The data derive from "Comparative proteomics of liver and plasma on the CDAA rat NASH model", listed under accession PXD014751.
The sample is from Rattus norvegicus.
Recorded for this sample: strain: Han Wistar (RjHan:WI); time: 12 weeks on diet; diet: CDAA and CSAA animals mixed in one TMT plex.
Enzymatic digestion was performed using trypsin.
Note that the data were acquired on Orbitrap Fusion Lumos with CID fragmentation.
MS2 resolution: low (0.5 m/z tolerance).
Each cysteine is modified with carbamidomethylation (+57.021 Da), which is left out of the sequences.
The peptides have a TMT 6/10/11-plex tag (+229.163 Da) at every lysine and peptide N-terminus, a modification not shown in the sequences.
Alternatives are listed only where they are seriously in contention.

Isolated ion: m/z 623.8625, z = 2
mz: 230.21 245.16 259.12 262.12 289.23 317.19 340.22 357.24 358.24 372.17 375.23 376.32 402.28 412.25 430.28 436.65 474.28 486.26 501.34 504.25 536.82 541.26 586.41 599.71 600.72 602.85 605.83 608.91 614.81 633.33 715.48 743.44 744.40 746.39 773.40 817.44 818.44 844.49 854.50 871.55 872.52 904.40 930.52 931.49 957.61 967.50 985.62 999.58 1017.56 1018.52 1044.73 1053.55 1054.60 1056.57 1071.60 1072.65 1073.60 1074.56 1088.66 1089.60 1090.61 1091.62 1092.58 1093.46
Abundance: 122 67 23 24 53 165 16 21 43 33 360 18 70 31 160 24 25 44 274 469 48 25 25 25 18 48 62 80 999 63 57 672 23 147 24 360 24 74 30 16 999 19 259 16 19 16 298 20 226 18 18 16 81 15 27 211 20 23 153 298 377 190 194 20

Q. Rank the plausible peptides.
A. SIALEEISR
P(correct): 0.99

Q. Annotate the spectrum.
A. y(2)-NH3 245.16 | y(2) 262.12 | a(1) 289.23 | b(1) 317.19 | y(3)-H2O 357.24 | y(3)-NH3 358.24 | y(3) 375.23 | y(3) isotope 376.32 | a(2) 402.28 | b(2)-H2O 412.25 | b(2) 430.28 | y(4)-H2O 486.26 | b(3) 501.34 | y(4) 504.25 | a(4) 586.41 | parent-H2O++ 614.81 | y(5) 633.33 | a(5) 715.48 | b(5) 743.44 | b(5) isotope 744.40 | y(6) 746.39 | y(7) 817.44 | y(7) isotope 818.44 | a(6) 844.49 | b(6)-H2O 854.50 | b(6) 872.52 | y(8) 930.52 | y(8) isotope 931.49 | b(7) 985.62 | b(8)-H2O 1054.60 | b(8) 1072.65 | b(8) isotope 1073.60

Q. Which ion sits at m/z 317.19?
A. Peak at m/z 317.19, assigned b(1): the first residue (S), charge 1+.

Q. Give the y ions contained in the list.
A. y2, y3, y4, y5, y6, y7 and y8.

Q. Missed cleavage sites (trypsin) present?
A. No, none.

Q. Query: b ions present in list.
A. b1, b2, b3, b5, b6, b7 and b8.